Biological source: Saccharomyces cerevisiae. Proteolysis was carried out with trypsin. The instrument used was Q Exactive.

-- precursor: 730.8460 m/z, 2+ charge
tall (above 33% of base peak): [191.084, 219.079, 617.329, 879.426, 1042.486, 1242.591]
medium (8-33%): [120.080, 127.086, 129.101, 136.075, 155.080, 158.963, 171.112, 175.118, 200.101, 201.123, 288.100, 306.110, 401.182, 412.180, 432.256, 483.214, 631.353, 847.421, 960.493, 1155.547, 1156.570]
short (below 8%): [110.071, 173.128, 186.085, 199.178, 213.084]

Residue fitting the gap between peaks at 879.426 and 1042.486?
The two peaks differ by 163.060; this matches tyrosine (Y), residue mass 163.063.

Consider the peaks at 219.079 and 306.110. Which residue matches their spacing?
A residue mass of 87.032, that of serine (S), matches the observed gap of 87.031.

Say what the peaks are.
175.118: y1, 432.256: y4, 617.329: y6, 879.426: y8, 1042.486: y9, 1242.591: y11, 219.079: b2, 306.110: b3, 155.080: b2-CH4SO, 288.100: b3-H2O, 401.182: b4-H2O, 191.084: a2, 171.112: internal GI, 173.128: internal SI-CO, 186.085: internal NA, 201.123: internal SI, 120.080: F immonium, 136.075: Y immonium

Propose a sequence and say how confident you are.
  M(ox)ASIYFDNAGISR - 99%

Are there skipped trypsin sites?
Count: 0.

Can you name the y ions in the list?
y1, y4, y6, y8, y9 and y11.

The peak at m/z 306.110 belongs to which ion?
It is b3 at m/z 306.110: the first 3 residues (MAS), charge 1+.

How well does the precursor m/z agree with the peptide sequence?
The m/z calculates to 730.8456, so the error is +0.6 ppm.